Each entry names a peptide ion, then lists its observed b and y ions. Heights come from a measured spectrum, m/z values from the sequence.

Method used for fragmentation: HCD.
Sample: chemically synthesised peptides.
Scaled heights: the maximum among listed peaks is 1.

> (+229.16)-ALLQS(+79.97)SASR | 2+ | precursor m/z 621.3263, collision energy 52
175.119; 0.83 y(1)
262.151; 0.09 y(2)
301.207; 0.93 b(1)
333.188; 0.08 y(3)
414.291; 1.00 b(2)
420.220; 0.10 y(4)
527.375; 0.42 b(3)
655.434; 0.05 b(4)

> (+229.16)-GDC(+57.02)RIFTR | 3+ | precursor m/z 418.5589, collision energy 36
175.119; 0.44 y(1)
276.167; 0.10 y(2)
287.192; 0.09 b(1)
346.714; 0.01 y(5)++
359.679; 0.15 b(4)++
402.219; 0.95 b(2)
416.221; 0.03 b(5)++
423.235; 0.33 y(3)
426.729; 1.00 y(6)++
484.243; 0.02 y(7)++
489.755; 0.04 b(6)++
536.319; 0.29 y(4)
562.249; 0.05 b(3)

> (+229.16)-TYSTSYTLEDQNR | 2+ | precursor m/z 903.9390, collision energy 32
175.119; 0.39 y(1)
289.162; 0.07 y(2)
331.218; 0.43 b(1)
417.220; 1.00 y(3)
494.281; 0.21 b(2)
532.247; 0.28 y(4)
581.313; 0.18 b(3)
661.290; 0.05 y(5)
682.361; 0.17 b(4)
769.393; 0.20 b(5)
774.374; 0.09 y(6)
875.422; 0.16 y(7)
932.456; 0.17 b(6)
1033.504; 0.23 b(7)
1038.485; 0.09 y(8)
1125.517; 0.14 y(9)
1146.588; 0.12 b(8)
1226.565; 0.14 y(10)
1275.631; 0.23 b(9)
1313.597; 0.22 y(11)
1390.658; 0.46 b(10)
1476.660; 0.27 y(12)
1632.759; 0.06 b(12)

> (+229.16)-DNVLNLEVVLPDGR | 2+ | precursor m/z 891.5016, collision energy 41
175.119; 0.16 y(1)
232.140; 1.00 y(2)
345.197; 0.29 b(1)
347.167; 0.02 y(3)
444.220; 0.16 y(4)
459.240; 0.41 b(2)
557.304; 0.09 y(5)
558.308; 0.34 b(3)
656.373; 0.05 y(6)
671.393; 0.20 b(4)
755.441; 0.09 y(7)
785.435; 0.31 b(5)
884.484; 0.04 y(8)
898.520; 0.10 b(6)
997.568; 0.03 y(9)
1027.562; 0.20 b(7)
1111.611; 0.04 y(10)
1126.631; 0.06 b(8)
1224.695; 0.04 y(11)
1225.699; 0.05 b(9)
1323.763; 0.01 y(12)
1437.806; 0.04 y(13)